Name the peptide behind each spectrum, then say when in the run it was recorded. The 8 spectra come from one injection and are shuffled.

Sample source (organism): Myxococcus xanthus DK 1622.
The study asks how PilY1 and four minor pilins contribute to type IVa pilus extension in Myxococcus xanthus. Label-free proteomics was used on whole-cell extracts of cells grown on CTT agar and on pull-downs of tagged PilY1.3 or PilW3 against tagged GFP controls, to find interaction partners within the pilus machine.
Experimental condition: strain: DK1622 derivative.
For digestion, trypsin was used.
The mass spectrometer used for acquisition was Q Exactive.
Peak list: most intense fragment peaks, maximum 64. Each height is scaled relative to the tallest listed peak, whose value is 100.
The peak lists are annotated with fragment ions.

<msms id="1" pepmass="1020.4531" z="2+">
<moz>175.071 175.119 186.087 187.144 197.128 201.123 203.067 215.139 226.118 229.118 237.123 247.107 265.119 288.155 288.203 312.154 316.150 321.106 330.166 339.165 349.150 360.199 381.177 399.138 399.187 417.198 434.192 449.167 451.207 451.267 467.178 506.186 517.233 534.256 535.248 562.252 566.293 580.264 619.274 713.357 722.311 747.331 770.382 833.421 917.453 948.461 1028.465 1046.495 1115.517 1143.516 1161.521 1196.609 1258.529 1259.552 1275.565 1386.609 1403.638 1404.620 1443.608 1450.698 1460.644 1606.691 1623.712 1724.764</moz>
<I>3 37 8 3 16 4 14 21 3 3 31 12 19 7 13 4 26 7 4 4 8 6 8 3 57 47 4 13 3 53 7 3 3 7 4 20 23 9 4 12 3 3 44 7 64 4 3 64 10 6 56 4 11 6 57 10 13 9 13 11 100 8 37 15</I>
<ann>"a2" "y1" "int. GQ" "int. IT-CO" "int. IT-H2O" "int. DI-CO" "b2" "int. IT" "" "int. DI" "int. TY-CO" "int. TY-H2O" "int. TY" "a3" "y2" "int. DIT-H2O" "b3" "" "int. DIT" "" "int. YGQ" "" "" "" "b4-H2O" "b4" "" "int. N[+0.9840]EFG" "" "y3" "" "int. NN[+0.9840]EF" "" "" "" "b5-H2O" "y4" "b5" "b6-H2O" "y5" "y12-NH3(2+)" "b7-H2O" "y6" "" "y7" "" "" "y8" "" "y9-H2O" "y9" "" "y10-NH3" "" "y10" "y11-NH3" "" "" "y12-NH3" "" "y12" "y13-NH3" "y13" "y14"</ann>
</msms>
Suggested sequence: SDITYGQNN[+0.9840]EFGFDYLR
Estimated confidence: near certain, 99%
Retention time: 78.3 min

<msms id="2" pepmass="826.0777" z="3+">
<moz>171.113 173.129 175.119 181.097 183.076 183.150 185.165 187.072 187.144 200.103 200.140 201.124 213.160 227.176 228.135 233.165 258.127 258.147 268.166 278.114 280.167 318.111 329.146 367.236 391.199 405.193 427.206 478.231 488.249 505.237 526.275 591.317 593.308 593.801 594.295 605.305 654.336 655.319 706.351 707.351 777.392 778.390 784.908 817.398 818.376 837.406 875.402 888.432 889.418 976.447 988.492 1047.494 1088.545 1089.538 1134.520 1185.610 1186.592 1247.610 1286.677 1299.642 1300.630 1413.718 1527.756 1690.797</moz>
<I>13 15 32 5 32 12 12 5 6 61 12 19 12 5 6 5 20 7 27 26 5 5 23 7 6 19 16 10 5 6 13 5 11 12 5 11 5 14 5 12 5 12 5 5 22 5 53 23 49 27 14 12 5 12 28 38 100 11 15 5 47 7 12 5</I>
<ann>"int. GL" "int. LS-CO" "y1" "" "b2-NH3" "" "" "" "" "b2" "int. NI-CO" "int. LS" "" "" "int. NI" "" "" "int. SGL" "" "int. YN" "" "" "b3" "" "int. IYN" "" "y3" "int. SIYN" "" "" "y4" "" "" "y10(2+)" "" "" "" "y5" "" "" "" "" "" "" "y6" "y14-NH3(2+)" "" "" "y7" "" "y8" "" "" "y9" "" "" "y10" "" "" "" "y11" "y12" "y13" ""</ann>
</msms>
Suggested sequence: AQESGLSIYNINPTVAYQ[+0.9840]VHDR
Estimated confidence: very likely, 90%
Alternative assignments: AQESGLSIYNIN[+0.9840]PTVAYQVHDR (long shot, 5%)
Retention time: 72.1 min

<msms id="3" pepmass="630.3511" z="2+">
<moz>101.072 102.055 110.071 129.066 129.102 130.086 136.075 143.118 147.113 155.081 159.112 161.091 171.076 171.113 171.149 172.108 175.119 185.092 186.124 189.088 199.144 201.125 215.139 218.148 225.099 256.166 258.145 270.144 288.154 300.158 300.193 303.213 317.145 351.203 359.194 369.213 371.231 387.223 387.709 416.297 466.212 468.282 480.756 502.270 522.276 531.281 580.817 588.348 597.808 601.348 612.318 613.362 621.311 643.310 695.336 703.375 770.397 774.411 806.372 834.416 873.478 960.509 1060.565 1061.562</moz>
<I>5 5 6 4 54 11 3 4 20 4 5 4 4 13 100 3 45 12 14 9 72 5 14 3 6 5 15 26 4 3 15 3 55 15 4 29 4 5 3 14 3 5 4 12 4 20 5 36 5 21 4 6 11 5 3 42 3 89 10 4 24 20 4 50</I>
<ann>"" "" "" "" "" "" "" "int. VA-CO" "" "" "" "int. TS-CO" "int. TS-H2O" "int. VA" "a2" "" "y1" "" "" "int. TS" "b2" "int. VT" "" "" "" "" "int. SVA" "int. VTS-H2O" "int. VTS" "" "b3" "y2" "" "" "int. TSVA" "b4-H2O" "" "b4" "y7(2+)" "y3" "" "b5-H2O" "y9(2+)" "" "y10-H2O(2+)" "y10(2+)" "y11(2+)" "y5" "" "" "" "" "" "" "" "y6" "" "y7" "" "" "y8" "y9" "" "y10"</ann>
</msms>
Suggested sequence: VVTSVAN[+0.9840]GDLKR
Estimated confidence: near certain, 99%
Retention time: 19.8 min

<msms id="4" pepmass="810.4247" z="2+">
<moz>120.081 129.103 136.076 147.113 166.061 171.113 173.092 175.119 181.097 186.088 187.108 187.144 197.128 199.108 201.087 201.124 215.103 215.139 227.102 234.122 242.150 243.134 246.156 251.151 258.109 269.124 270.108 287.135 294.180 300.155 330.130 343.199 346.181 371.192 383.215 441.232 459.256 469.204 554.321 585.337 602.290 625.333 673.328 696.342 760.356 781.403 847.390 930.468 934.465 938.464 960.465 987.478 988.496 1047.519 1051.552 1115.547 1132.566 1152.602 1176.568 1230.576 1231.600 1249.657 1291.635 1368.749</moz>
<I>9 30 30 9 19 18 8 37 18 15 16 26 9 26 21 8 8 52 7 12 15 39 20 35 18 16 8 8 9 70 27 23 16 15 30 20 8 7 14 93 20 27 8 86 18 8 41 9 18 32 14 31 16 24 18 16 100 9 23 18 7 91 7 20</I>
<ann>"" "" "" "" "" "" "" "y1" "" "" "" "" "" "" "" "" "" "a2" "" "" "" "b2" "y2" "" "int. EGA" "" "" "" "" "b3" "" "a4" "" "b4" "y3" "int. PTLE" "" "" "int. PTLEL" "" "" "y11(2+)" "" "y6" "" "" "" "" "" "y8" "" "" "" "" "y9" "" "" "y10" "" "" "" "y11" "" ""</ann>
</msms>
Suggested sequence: LEGAPTLELPTDHAR
Estimated confidence: near certain, 99%
Retention time: 52.4 min

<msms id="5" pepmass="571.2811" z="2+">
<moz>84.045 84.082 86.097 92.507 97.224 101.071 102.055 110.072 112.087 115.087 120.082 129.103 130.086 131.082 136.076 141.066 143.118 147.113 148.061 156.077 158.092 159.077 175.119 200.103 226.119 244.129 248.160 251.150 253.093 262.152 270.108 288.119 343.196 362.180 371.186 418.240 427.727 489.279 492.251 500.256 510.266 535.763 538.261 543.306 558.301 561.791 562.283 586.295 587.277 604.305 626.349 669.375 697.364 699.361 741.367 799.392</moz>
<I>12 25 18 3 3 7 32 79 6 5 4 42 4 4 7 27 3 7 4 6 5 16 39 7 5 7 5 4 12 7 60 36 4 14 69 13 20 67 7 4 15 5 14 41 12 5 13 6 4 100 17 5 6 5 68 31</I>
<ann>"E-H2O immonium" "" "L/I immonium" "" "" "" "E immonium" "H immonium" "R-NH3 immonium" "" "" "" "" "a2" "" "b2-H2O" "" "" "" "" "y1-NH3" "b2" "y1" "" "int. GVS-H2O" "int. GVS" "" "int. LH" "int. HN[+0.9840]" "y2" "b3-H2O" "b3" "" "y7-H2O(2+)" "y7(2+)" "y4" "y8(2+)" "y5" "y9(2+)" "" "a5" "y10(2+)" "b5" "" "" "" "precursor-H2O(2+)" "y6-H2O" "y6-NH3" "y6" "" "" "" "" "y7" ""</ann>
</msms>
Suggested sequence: ASELHN[+0.9840]AGVSR
Estimated confidence: near certain, 99%
Retention time: 12.2 min

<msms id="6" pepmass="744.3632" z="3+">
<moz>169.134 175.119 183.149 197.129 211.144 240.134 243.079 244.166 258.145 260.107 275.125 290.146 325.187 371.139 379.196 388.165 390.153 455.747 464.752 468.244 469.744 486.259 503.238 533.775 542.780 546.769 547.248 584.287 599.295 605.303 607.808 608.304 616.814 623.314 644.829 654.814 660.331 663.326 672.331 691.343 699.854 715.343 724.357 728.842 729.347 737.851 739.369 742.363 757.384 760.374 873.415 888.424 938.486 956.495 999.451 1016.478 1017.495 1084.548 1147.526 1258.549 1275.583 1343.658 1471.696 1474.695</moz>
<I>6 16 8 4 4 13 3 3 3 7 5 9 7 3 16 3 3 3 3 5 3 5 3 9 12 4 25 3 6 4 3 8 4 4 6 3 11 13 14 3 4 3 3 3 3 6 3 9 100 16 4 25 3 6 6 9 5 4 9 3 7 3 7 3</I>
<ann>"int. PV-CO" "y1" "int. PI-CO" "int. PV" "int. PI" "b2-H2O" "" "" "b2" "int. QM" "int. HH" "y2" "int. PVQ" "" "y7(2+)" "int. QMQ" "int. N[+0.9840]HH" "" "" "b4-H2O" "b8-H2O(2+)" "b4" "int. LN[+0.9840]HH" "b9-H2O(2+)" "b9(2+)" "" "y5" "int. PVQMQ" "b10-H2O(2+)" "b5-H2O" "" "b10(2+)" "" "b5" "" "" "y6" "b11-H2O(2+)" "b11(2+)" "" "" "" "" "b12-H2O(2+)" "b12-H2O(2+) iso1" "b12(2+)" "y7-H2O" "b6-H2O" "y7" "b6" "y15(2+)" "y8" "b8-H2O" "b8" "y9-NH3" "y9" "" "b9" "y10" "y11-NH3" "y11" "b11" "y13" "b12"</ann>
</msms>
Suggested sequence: EKLN[+0.9840]HHPVQMQMPIGAEDR
Estimated confidence: near certain, 98%
Retention time: 37.4 min

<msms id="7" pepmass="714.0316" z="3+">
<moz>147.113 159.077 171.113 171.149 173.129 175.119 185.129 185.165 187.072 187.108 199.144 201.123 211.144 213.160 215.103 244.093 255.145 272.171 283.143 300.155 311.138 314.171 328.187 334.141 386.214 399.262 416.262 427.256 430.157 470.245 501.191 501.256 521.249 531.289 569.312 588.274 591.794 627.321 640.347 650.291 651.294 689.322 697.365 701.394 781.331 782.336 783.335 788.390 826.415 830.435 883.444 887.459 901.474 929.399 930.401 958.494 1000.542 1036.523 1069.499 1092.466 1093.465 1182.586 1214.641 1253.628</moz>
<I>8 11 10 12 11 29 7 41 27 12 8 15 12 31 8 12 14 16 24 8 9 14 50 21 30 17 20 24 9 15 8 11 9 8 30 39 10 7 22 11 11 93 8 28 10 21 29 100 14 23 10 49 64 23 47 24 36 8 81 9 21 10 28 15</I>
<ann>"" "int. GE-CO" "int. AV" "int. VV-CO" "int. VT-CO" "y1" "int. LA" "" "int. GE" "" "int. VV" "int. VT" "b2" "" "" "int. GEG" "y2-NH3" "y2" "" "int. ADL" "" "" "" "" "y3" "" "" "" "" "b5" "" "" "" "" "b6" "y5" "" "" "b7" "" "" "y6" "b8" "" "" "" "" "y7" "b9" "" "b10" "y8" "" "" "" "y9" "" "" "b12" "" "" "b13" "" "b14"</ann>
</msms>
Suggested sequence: PLMGAVAGEGADLAVVTSDNPR
Estimated confidence: near certain, 99%
Retention time: 72.4 min

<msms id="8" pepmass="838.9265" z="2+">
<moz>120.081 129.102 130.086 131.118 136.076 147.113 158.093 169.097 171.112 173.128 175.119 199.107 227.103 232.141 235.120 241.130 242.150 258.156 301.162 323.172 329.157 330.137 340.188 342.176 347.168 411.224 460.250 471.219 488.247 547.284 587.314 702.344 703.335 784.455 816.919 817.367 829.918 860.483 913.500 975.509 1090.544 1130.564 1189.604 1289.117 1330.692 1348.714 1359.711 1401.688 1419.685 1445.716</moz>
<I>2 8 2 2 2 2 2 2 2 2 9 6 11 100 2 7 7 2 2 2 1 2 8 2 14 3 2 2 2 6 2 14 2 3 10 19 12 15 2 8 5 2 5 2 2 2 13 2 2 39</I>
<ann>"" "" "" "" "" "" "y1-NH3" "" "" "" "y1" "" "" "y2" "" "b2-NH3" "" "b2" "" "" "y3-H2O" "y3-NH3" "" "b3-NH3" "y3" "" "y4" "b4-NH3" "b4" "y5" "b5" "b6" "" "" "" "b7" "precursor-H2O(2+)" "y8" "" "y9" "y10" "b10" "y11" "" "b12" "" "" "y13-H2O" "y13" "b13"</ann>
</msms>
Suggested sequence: TRTEVDDLTVSLN[+0.9840]GR
Estimated confidence: near certain, 99%
Retention time: 47.8 min